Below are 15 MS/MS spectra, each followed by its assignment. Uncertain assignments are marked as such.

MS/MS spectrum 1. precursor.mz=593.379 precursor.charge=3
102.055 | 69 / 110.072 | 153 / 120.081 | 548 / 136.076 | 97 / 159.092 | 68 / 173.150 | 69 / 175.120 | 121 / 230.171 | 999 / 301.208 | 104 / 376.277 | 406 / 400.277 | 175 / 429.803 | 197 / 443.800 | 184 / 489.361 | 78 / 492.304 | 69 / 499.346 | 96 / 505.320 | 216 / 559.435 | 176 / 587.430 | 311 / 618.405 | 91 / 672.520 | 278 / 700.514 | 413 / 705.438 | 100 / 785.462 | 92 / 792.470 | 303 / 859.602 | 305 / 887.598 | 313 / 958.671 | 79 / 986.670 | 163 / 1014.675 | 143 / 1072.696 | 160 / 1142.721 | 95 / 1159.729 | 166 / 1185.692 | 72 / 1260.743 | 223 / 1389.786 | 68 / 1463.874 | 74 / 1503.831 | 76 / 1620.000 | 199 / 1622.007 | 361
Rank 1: [+229.1629]-K[+229.1629]LWVSSLEK[+229.1629] with an M+1 precursor
How sure: very high, 99%
Annotation:
376.277 → y1
505.320 → y2
618.405 → y3
705.438 → y4
792.470 → y5
587.430 → b1
700.514 → b2
443.800 → b3^2
1072.696 → b5
1159.729 → b6
559.435 → a1
672.520 → a2
102.055 → imm(E)
159.092 → imm(W)
230.171 → tag ion

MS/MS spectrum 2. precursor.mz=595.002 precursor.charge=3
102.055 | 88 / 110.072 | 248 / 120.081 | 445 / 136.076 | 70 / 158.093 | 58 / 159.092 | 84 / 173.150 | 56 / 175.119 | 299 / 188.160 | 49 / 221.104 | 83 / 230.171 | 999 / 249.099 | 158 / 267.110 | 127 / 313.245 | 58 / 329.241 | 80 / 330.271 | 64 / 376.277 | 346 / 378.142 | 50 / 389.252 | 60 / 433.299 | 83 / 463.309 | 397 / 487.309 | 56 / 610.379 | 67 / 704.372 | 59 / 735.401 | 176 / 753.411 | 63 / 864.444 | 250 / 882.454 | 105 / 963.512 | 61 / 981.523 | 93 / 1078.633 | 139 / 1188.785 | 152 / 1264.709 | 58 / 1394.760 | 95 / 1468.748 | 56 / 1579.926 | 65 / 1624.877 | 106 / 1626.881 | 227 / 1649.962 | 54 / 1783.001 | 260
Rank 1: [+229.1629]-FTNK[+229.1629]EWETIR with an M+1 precursor
How sure: low, 50%
Alternatives: other, low, 50%
Annotation:
175.119 → y1
389.252 → y3
704.372 → y5
1078.633 → b5
1264.709 → b6
158.093 → y1-17
102.055 → imm(E)
120.081 → imm(F)
159.092 → imm(W)
230.171 → tag ion

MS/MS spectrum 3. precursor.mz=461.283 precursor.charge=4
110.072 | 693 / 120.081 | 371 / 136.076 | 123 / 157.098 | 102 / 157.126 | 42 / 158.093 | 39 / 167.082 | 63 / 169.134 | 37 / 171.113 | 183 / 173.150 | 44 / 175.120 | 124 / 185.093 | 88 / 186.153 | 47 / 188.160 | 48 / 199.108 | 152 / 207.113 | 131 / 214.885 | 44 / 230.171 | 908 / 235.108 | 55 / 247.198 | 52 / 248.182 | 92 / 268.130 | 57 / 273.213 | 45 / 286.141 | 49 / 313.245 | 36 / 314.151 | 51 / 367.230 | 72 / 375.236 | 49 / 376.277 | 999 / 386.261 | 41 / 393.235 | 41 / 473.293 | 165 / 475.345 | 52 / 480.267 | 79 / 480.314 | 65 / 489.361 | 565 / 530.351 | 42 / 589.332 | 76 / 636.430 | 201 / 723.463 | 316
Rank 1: K[+229.1629]DFQK[+229.1629]DFVK[+229.1629]
How sure: very low, 25%
Alternatives: [+229.1629]-KDFQK[+229.1629]DFVK[+229.1629], very low, 20%; other, low, 55%
Annotation for the first candidate:
376.277 → y1
475.345 → y2
473.293 → b2
120.081 → imm(F)
230.171 → tag ion

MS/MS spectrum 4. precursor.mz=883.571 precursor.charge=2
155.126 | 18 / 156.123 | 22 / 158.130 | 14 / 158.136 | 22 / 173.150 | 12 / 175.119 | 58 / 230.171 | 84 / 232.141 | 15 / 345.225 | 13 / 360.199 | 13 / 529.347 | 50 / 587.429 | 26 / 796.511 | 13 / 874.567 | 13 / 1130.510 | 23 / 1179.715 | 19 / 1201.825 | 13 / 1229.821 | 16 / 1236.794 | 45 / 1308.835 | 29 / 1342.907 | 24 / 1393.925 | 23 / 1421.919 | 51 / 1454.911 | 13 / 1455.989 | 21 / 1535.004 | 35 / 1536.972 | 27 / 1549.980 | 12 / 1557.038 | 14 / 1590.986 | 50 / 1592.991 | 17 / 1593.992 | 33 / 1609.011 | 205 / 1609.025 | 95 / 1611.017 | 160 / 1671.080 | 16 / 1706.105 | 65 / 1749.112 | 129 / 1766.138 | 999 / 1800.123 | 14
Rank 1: [+229.1629]-K[+229.1629]YK[+229.1629]EALLGR with an M+1 precursor
How sure: high, 85%
Alternatives: other, very low, 15%
Annotation:
175.119 → y1
232.141 → y2
345.225 → y3
529.347 → y5
587.429 → b1
1236.794 → b4
230.171 → tag ion

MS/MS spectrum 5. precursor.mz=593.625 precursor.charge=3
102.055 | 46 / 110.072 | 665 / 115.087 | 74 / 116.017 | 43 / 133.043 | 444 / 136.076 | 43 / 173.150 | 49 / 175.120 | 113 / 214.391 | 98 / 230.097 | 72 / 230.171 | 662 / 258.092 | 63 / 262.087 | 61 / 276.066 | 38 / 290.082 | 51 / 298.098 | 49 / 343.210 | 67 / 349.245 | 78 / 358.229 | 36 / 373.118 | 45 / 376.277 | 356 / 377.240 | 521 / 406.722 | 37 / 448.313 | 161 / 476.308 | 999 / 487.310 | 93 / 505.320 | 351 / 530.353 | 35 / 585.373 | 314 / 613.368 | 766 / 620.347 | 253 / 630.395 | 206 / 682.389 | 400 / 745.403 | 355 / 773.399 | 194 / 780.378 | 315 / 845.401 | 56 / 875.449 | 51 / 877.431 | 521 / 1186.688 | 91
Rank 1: [+229.1629]-FVHC[+57.0215]EPC[+57.0215]DEK[+229.1629]
How sure: very high, 99%
Annotation:
376.277 → y1
505.320 → y2
620.347 → y3
780.378 → y4
877.431 → y5
377.240 → b1
476.308 → b2
613.368 → b3
773.399 → b4
487.310 → y2-18
349.245 → a1
448.313 → a2
585.373 → a3
745.403 → a4
230.097 → int. PC[+57.0215]-28
258.092 → int. PC[+57.0215]
262.087 → int. C[+57.0215]E-28
276.066 → int. C[+57.0215]D
290.082 → int. C[+57.0215]E
298.098 → int. HC[+57.0215]
373.118 → int. PC[+57.0215]D
102.055 → imm(E)
110.072 → imm(H)
133.043 → imm(C(cam))
230.171 → tag ion

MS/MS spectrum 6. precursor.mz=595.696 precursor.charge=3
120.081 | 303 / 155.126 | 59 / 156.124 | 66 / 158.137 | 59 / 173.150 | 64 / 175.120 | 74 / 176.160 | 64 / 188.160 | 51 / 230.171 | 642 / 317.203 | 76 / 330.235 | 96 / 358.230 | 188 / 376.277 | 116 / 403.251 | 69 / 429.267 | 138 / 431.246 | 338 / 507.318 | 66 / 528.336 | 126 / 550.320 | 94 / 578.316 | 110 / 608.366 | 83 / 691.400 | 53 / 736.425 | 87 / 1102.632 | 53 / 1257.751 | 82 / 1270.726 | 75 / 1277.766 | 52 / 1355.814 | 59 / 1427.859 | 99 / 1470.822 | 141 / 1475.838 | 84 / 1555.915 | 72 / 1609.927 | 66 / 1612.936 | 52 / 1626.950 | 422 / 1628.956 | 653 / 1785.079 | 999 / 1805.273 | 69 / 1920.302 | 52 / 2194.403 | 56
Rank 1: [+229.1629]-QAVYK[+229.1629]QTMK[+229.1629] with an M+1 precursor
How sure: very high, 99%
Annotation:
376.277 → y1
507.318 → y2
608.366 → y3
736.425 → y4
1355.814 → y7
358.230 → b1
429.267 → b2
528.336 → b3
691.400 → b4
1277.766 → b7
330.235 → a1
230.171 → tag ion

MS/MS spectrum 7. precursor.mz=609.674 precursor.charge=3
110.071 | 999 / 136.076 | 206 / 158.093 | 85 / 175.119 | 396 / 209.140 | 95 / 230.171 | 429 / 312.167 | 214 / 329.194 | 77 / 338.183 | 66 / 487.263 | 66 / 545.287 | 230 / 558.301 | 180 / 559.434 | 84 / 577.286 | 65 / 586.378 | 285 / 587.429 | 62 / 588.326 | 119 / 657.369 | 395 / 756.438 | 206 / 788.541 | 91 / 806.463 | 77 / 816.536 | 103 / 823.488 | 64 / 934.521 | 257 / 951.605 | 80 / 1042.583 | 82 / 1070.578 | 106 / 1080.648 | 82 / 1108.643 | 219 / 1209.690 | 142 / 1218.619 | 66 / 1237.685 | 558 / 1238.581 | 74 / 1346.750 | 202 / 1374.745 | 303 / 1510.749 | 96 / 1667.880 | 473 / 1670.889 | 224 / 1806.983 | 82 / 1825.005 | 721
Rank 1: [+229.1629]-KLDYGQHVVAGTPGR
How sure: high, 85%
Alternatives: K[+229.1629]LDYGQHVVAGTPGR, very low, 10%
Annotation for the first candidate:
175.119 → y1
329.194 → y3
487.263 → y5
558.301 → y6
657.369 → y7
756.438 → y8
586.378 → b3
806.463 → b5
934.521 → b6
158.093 → y1-17
312.167 → y3-17
110.071 → imm(H)
136.076 → imm(Y)
230.171 → tag ion

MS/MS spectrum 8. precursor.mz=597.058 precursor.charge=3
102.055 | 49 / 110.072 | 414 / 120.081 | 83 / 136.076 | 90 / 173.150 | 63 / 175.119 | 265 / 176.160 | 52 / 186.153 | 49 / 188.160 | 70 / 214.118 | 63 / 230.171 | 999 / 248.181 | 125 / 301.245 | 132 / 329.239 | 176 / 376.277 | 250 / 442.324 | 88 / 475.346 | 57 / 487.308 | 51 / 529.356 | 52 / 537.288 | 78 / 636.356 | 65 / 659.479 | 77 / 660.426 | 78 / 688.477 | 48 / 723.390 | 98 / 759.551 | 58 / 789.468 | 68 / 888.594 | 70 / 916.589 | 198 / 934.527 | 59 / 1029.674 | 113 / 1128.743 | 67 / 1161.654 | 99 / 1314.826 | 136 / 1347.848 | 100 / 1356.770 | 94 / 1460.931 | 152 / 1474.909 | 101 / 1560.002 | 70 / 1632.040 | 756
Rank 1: [+229.1629]-VISLK[+229.1629]EANVK[+229.1629] with an M+1 precursor
How sure: very high, 99%
Annotation:
376.277 → y1
475.346 → y2
660.426 → y4
789.468 → y5
329.239 → b1
442.324 → b2
529.356 → b3
1128.743 → b6
301.245 → a1
102.055 → imm(E)
230.171 → tag ion

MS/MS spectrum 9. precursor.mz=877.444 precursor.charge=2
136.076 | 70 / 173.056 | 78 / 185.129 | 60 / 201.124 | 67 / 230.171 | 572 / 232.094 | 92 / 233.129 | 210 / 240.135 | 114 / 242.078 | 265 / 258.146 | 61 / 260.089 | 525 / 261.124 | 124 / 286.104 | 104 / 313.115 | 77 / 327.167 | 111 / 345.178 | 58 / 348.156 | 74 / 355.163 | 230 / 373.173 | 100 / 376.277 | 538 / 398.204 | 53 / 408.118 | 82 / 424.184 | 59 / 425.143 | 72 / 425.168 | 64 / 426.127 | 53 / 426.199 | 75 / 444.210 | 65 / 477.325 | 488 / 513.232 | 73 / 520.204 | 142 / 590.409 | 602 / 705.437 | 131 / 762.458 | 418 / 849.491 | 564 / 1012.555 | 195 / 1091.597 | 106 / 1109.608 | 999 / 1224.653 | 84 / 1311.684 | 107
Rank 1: DGSLASNPYSGDLTK[+229.1629]
How sure: very high, 99%
Annotation:
376.277 → y1
477.325 → y2
590.409 → y3
705.437 → y4
762.458 → y5
849.491 → y6
1012.555 → y7
1109.608 → y8
173.056 → b2
260.089 → b3
373.173 → b4
444.210 → b5
1091.597 → y8-18
242.078 → b3-18
355.163 → b4-18
426.199 → b5-18
513.232 → b6-18
232.094 → a3
345.178 → a4
185.129 → int. LA
201.124 → int. SL
233.129 → int. PY-28
240.135 → int. GSL-18
258.146 → int. GSL
261.124 → int. PY
348.156 → int. PYS
520.204 → int. PYSGD
136.076 → imm(Y)
230.171 → tag ion

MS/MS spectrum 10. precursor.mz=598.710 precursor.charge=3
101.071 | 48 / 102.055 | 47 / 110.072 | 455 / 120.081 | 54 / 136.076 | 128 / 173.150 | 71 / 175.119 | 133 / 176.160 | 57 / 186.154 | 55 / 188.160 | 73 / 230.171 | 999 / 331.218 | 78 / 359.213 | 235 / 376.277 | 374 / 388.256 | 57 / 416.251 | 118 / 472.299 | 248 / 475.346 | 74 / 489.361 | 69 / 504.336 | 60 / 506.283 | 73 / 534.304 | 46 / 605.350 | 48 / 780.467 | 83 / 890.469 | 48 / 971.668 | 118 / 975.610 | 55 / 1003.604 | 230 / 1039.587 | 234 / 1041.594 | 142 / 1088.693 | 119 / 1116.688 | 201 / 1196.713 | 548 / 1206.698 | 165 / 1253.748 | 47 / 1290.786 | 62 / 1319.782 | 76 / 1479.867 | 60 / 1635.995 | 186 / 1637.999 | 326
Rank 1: [+229.1629]-EFVK[+229.1629]ENLVK[+229.1629] with an M+1 precursor
How sure: moderate, 75%
Alternatives: other, very low, 25%
Annotation:
376.277 → y1
475.346 → y2
359.213 → b1
506.283 → b2
605.350 → b3
331.218 → a1
102.055 → imm(E)
120.081 → imm(F)
230.171 → tag ion

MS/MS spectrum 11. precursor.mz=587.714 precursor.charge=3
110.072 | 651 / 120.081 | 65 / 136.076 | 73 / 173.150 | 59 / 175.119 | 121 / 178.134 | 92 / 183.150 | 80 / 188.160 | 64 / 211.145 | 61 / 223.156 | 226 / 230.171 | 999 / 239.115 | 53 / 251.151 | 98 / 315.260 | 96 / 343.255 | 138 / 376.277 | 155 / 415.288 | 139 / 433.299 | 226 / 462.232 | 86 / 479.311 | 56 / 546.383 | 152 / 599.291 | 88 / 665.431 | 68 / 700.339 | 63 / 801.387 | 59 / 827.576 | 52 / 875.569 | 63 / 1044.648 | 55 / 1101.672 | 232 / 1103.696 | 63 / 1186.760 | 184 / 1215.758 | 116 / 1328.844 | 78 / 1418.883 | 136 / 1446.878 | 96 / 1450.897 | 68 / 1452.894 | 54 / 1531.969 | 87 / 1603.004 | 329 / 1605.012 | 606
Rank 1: [+229.1629]-LAK[+229.1629]GESGILGK[+229.1629] with an M+1 precursor
How sure: very high, 99%
Annotation:
376.277 → y1
433.299 → y2
546.383 → y3
343.255 → b1
479.311 → b5^2
1044.648 → b6
1101.672 → b7
415.288 → y2-18
1328.844 → y9-18
315.260 → a1
230.171 → tag ion

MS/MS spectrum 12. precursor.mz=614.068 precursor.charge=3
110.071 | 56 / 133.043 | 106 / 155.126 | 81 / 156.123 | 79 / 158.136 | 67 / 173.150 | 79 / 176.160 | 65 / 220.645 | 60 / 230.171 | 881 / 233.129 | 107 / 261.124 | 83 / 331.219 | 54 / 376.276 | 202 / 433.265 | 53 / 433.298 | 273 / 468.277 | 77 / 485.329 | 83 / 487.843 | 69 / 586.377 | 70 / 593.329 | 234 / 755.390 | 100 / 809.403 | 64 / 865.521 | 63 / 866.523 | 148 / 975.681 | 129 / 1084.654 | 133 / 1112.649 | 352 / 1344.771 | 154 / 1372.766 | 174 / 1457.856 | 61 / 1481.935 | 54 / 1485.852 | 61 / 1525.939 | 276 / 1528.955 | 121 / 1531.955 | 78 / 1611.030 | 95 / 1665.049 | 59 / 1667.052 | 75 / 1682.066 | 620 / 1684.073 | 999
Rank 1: none found

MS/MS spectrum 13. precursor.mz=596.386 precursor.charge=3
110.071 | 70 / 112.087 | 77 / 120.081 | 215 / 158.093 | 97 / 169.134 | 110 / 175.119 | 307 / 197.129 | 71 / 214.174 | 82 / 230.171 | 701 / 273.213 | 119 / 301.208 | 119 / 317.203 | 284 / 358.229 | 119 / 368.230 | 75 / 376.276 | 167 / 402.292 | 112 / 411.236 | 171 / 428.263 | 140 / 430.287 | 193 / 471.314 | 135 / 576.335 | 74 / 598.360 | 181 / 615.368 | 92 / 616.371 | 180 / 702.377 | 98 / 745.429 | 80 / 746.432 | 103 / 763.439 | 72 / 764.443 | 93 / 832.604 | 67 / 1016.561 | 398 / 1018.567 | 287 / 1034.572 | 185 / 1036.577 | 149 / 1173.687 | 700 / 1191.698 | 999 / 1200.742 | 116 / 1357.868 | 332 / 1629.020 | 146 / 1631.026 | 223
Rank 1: [+229.1629]-SIPNLAEVK[+229.1629]K[+229.1629] with an M+1 precursor
How sure: low, 55%
Alternatives: [+229.1629]-SIFLPALK[+229.1629]RQR, very low, 10%; other, very low, 35%
Annotation for the first candidate:
376.276 → y1
832.604 → y3
317.203 → b1
430.287 → b2
1036.577 → b8-17
402.292 → a2
230.171 → tag ion

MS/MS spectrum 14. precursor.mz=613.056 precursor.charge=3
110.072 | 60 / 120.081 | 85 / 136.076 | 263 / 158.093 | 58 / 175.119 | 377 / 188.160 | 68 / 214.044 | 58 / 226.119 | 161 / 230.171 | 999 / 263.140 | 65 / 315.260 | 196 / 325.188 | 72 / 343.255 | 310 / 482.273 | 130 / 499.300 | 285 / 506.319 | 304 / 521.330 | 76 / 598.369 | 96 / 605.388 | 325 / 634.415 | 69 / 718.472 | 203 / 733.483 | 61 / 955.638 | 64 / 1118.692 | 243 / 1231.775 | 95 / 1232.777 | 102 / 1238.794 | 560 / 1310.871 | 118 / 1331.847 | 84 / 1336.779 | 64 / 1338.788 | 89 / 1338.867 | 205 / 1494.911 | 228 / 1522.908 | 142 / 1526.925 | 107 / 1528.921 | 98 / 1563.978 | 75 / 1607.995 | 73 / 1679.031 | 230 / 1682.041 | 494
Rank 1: [+229.1629]-LYVIYK[+229.1629]VPQVR with an M+1 precursor
How sure: very high, 99%
Annotation:
175.119 → y1
499.300 → y4
598.369 → y5
1118.692 → y7
1231.775 → y8
343.255 → b1
506.319 → b2
605.388 → b3
718.472 → b4
1238.794 → b6
158.093 → y1-17
482.273 → y4-17
315.260 → a1
226.119 → int. PQ
263.140 → int. YV
325.188 → int. VPQ
521.330 → int. YK[+229.1629]
634.415 → int. IYK[+229.1629]
733.483 → int. VIYK[+229.1629]
136.076 → imm(Y)
230.171 → tag ion
1232.777 → y8 13C

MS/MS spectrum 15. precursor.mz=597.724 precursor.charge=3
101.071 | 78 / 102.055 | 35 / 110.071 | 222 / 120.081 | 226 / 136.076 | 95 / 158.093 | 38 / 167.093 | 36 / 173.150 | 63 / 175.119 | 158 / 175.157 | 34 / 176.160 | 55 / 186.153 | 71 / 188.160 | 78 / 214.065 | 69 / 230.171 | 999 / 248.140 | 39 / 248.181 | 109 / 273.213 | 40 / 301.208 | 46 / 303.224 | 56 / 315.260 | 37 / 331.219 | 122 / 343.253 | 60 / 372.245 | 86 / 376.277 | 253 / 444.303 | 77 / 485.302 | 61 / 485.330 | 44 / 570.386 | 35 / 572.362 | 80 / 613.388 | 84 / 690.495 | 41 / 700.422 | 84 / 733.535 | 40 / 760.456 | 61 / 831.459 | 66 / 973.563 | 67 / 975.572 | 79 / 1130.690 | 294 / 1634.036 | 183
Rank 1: [+229.1629]-TLQQMLLK[+229.1629]K[+229.1629] with an M+1 precursor
How sure: very high, 99%
Annotation:
376.277 → y1
733.535 → y2
331.219 → b1
444.303 → b2
572.362 → b3
700.422 → b4
831.459 → b5
303.224 → a1
101.071 → imm(Q)
230.171 → tag ion

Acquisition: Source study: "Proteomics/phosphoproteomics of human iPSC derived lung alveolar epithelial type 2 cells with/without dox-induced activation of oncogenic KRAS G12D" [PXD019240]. The sample material stems from Homo sapiens. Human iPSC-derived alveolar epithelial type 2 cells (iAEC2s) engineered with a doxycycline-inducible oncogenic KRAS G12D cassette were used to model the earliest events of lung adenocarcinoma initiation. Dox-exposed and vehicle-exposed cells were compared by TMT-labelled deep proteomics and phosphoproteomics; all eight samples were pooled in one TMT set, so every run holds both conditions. Digested with trypsin. The measurements were made on Q Exactive HF-X. Fragment peaks have been charge-reduced to 1+ wherever their charge could be determined.